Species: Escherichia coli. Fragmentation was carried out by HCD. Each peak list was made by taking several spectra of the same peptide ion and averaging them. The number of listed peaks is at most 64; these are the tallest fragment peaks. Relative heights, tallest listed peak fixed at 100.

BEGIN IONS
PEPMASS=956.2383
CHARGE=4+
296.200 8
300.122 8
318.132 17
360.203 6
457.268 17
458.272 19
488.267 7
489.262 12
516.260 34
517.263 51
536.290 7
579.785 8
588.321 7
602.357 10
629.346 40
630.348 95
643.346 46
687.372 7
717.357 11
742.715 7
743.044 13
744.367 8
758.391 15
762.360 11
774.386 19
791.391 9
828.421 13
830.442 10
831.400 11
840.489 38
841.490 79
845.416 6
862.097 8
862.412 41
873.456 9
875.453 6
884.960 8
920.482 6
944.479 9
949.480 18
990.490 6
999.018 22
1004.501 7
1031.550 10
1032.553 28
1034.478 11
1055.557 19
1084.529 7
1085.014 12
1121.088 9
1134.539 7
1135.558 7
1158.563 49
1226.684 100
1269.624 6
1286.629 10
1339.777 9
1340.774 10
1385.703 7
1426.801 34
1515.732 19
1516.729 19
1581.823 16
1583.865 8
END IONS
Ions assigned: [(579.785, "y10++"), (744.367, "y6-H2O"), (762.360, "y6"), (791.391, "y14++"), (828.421, "b15++"), (875.453, "y7"), (884.960, "b16++"), (949.480, "b17++"), (990.490, "y8"), (999.018, "b18++"), (1055.557, "b19++"), (1121.088, "b20++"), (1158.563, "y10"), (1269.624, "y11-NH3"), (1286.629, "y11"), (1385.703, "y12"), (1581.823, "y14")]
Candidate: KVENIVREEMNNAGAIEVLMPVVQPADLWQESGR - 90%
Mods: none
Molecular formula: C165H269N47O53S2
Bonds covered: 12 of 33
Order taken from the database: K1-A15, P21-V22, P25-A26, W29-R34